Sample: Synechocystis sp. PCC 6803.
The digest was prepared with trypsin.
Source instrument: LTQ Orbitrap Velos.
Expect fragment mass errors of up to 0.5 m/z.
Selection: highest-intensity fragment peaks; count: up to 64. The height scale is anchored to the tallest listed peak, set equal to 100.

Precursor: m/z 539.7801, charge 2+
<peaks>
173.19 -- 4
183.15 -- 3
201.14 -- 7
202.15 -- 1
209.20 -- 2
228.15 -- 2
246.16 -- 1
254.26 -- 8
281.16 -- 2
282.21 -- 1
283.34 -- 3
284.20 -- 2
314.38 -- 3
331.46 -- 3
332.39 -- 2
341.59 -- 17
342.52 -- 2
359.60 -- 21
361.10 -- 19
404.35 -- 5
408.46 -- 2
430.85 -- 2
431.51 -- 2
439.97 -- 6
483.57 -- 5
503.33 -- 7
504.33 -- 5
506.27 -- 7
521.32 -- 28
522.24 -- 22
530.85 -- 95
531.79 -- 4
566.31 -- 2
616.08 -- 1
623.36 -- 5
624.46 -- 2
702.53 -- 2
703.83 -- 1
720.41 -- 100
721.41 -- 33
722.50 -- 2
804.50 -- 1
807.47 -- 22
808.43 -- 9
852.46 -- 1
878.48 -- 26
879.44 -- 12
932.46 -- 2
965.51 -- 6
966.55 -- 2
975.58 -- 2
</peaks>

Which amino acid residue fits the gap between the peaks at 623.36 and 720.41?
The gap comes to 97.05. The residue that fits is proline (P), residue mass 97.05.

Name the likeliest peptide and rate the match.
LSASPGSFGGAK
Assignment confidence: 99%
Other possibilities: none in contention

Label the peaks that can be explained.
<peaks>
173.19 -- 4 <a2+>
183.15 -- 3 <b2-H2O+>
201.14 -- 7 <n/a>
202.15 -- 1 <n/a>
209.20 -- 2 <n/a>
228.15 -- 2 <n/a>
246.16 -- 1 <n/a>
254.26 -- 8 <b3-H2O+>
281.16 -- 2 <n/a>
282.21 -- 1 <n/a>
283.34 -- 3 <n/a>
284.20 -- 2 <n/a>
314.38 -- 3 <n/a>
331.46 -- 3 <n/a>
332.39 -- 2 <n/a>
341.59 -- 17 <n/a>
342.52 -- 2 <n/a>
359.60 -- 21 <n/a>
361.10 -- 19 <y8++>
404.35 -- 5 <y9++>
408.46 -- 2 <n/a>
430.85 -- 2 <y10-H2O++>
431.51 -- 2 <n/a>
439.97 -- 6 <y10++>
483.57 -- 5 <n/a>
503.33 -- 7 <n/a>
504.33 -- 5 <n/a>
506.27 -- 7 <n/a>
521.32 -- 28 <n/a>
522.24 -- 22 <n/a>
530.85 -- 95 <parent-H2O++>
531.79 -- 4 <n/a>
566.31 -- 2 <n/a>
616.08 -- 1 <n/a>
623.36 -- 5 <y7+>
624.46 -- 2 <y7+ iso1>
702.53 -- 2 <n/a>
703.83 -- 1 <n/a>
720.41 -- 100 <y8+>
721.41 -- 33 <y8+ iso1>
722.50 -- 2 <n/a>
804.50 -- 1 <n/a>
807.47 -- 22 <y9+>
808.43 -- 9 <y9+ iso1>
852.46 -- 1 <n/a>
878.48 -- 26 <y10+>
879.44 -- 12 <y10+ iso1>
932.46 -- 2 <b11+>
965.51 -- 6 <y11+>
966.55 -- 2 <y11+ iso1>
975.58 -- 2 <n/a>
</peaks>